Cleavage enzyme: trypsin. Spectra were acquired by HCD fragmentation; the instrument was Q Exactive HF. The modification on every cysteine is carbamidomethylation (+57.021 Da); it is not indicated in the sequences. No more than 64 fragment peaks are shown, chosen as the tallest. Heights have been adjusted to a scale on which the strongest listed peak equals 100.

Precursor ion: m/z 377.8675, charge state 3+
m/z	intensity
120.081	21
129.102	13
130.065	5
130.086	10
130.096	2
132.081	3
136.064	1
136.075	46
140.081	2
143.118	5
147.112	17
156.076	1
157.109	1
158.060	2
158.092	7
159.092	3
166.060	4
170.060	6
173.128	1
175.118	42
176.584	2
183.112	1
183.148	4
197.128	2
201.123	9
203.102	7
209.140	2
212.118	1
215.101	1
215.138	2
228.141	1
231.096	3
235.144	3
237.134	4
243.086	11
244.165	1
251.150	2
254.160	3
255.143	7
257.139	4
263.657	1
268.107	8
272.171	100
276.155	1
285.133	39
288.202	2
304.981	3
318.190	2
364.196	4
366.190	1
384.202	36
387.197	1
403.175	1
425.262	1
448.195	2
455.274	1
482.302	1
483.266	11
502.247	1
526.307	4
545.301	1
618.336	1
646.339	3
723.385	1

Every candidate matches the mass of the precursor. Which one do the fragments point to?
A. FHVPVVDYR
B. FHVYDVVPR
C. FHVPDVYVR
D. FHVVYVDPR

Answer: D
For the b and y ions, the match counts are 3 for A, 4 for B, 3 for C and 7 for D.

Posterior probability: 0.99
Peak identities: imm F = 120.08, imm Y = 136.08, y1-18 = 157.11, y1-17 = 158.09, y1 = 175.12, int. HV-28 = 209.14, int. VD = 215.10, int. HV = 237.13, y2-18 = 254.16, y2-17 = 255.14, a2 = 257.14, y2 = 272.17, b2 = 285.13, b6-18^2 = 364.20, b3-18 = 366.19, b3 = 384.20, y3 = 387.20, a4 = 455.27, b4 = 483.27, a5 = 618.34, b5 = 646.34